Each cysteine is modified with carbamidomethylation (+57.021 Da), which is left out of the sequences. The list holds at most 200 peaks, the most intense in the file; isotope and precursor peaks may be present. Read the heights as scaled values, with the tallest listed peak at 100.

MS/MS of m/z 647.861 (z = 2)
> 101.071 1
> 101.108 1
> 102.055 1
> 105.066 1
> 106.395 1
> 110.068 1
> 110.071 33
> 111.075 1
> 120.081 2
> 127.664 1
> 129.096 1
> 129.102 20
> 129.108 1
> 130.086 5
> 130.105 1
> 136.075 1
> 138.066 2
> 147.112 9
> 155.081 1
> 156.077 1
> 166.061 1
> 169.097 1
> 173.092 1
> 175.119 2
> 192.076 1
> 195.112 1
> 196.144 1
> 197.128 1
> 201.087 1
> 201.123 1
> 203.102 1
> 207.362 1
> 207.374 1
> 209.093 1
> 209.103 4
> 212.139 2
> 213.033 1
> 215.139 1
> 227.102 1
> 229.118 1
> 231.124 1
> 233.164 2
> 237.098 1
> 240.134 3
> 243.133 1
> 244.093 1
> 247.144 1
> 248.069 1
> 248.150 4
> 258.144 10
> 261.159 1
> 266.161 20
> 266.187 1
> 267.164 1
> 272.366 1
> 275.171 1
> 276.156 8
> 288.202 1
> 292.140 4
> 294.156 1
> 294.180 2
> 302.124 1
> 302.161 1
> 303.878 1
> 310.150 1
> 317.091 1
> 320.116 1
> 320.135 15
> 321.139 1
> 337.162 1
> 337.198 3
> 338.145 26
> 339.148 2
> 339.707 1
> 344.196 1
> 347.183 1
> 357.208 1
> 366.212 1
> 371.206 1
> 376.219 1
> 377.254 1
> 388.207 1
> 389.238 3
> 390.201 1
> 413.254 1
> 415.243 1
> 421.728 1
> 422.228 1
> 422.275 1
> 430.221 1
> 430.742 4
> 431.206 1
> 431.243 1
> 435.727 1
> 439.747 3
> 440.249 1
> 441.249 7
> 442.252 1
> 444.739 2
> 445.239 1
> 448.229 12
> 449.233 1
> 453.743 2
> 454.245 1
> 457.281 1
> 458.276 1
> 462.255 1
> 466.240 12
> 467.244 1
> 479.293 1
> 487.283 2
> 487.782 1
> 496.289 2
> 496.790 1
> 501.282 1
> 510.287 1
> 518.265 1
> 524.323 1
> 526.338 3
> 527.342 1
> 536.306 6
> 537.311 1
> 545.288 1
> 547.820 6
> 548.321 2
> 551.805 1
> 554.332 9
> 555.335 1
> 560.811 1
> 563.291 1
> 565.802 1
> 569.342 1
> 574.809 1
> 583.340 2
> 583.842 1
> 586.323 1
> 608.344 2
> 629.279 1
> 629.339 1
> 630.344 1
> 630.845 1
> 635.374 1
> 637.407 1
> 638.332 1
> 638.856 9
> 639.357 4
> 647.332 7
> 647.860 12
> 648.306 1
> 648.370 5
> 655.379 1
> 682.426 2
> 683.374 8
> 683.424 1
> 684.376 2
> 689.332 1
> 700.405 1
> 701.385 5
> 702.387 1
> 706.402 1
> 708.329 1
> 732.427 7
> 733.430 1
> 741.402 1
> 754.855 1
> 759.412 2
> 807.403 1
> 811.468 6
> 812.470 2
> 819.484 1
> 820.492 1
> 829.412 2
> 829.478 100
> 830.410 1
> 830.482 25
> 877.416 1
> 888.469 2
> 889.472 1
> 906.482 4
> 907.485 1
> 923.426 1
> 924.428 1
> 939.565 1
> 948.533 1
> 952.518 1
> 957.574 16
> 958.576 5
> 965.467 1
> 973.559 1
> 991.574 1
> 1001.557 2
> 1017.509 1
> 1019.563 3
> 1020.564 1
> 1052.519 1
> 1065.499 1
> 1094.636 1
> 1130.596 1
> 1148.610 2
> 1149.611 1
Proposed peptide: EAHKPPVFIEK (0.99)
Monoisotopic mass: 1293.7081 Da; Share of listed intensity explained: 81%; Bonds covered: 10 of 10; Protein: Palladin (PALLD, Q8WX93); Species: Homo sapiens; Order not fixed by the main ion series: none
Annotated peaks:
101.108  imm K
102.055  a(1)
110.071  imm H
111.075  imm H isotope
120.081  imm F
129.102  y(1)-H2O
130.086  y(1)-NH3
130.105  y(1)-H2O isotope
147.112  y(1)
173.092  a(2)
195.112  internal PP
197.128  internal PV
201.087  b(2)
209.103  internal AH
215.139  internal IE-CO
233.164  internal FI-CO
243.133  internal IE
247.144  internal VF
258.144  y(2)-H2O
261.159  internal FI
266.161  internal HK
267.164  internal HK isotope
276.156  y(2)
294.180  internal PPV
310.150  a(3)
320.135  b(3)-H2O
321.139  b(3)-H2O isotope
337.198  internal AHK
338.145  b(3)
339.148  b(3) isotope
344.196  internal PVF
371.206  b(7)-H2O 2+
389.238  y(3)
390.201  internal FIE
415.243  y(7) 2+
422.275  internal KPPV
441.249  internal PPVF
442.252  internal PPVF isotope
444.739  b(8)-H2O 2+
445.239  b(8)-H2O 2+ isotope
448.229  b(4)-H2O
449.233  b(4)-H2O isotope
453.743  b(8) 2+
454.245  b(8) 2+ isotope
457.281  internal PVFI
466.240  b(4)
467.244  b(4) isotope
479.293  y(8) 2+
501.282  b(9)-H2O 2+
510.287  b(9) 2+
536.306  y(4)
537.311  y(4) isotope
545.288  b(5)-H2O
547.820  y(9) 2+
548.321  y(9) 2+ isotope
554.332  internal PPVFI
555.335  internal PPVFI isotope
563.291  b(5)
565.802  b(10)-H2O 2+
574.809  b(10) 2+
583.340  y(10) 2+
583.842  y(10) 2+ isotope
586.323  internal PVFIE
635.374  y(5)
638.856  parent-H2O 2+
639.357  parent-H2O 2+ isotope
647.860  parent 2+
683.374  internal PPVFIE
684.376  internal PPVFIE isotope
732.427  y(6)
733.430  y(6) isotope
741.402  b(7)-H2O
759.412  b(7)
811.468  y(7)-H2O
812.470  y(7)-H2O isotope
829.478  y(7)
830.482  y(7) isotope
888.469  b(8)-H2O
889.472  b(8)-H2O isotope
906.482  b(8)
907.485  b(8) isotope
939.565  y(8)-H2O
957.574  y(8)
958.576  y(8) isotope
991.574  a(9)
1001.557  b(9)-H2O
1019.563  b(9)
1020.564  b(9) isotope
1094.636  y(9)
1130.596  b(10)-H2O
1148.610  b(10)
1149.611  b(10) isotope

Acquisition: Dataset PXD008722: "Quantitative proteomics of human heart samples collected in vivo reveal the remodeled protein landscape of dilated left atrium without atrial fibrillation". The sample was sourced from Homo sapiens. Conditions of this sample: material: right atrium biopsy; clinical group: mitral valve regurgitation; fraction: 3. The protease here was trypsin. MS instrument: Q Exactive | fragmentation: HCD.